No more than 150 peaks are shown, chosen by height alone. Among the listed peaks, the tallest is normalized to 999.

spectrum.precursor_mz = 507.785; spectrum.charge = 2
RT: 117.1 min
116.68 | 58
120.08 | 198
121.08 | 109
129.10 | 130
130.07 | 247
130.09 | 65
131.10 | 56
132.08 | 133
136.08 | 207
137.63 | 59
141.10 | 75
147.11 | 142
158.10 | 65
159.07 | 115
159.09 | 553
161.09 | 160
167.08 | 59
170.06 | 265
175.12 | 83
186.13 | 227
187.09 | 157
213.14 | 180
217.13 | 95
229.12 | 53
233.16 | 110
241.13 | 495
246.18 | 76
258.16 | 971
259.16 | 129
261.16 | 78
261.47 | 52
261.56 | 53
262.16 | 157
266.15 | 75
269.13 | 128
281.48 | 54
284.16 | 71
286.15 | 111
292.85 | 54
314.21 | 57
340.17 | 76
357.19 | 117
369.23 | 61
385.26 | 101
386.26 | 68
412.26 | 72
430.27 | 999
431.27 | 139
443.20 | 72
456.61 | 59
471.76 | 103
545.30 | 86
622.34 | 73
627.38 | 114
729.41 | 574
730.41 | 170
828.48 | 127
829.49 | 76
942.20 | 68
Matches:
1. WVALDPSVK 0.99
Mods: none | Formula: C48H75N11O13 | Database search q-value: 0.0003 | From protein: Importin N-terminal domain-containing protein (LOC112284502, A9TD66) | Protein positions: 82-90 | Taxon: Physcomitrium patens | Measured neutral mass: 1013.555 Da | Residues whose order the peaks leave open: P6-S7
Annotated peaks: 129.10 -> y1-H2O; 130.09 -> y1-NH3; 147.11 -> y1; 159.09 -> imm(W); 229.12 -> internal-LD; 246.18 -> y2; 258.16 -> a2; 259.16 -> a2 iso1; 266.15 -> internal-PSV-H2O; 284.16 -> internal-PSV; 286.15 -> b2; 357.19 -> b3; 412.26 -> y4-H2O; 430.27 -> y4; 431.27 -> y4 iso1; 545.30 -> y5; 729.41 -> y7; 730.41 -> y7 iso1; 828.48 -> y8; 829.49 -> y8 iso1

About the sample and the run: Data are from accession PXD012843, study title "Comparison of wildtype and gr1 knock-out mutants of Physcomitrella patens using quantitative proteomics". Species: Physcomitrium patens. The study asks how loss of the plastid/mitochondrial glutathione reductase GR1 affects the moss proteome and redox balance. Wild-type background (redox sensor line) and gr1 knockout protonema were metabolically labelled with 15N and mixed, under low light or after 1 h of high light, with one label swap per light condition. Cleavage enzyme: trypsin. The fragmentation method was HCD, and the measurements were made on Q Exactive.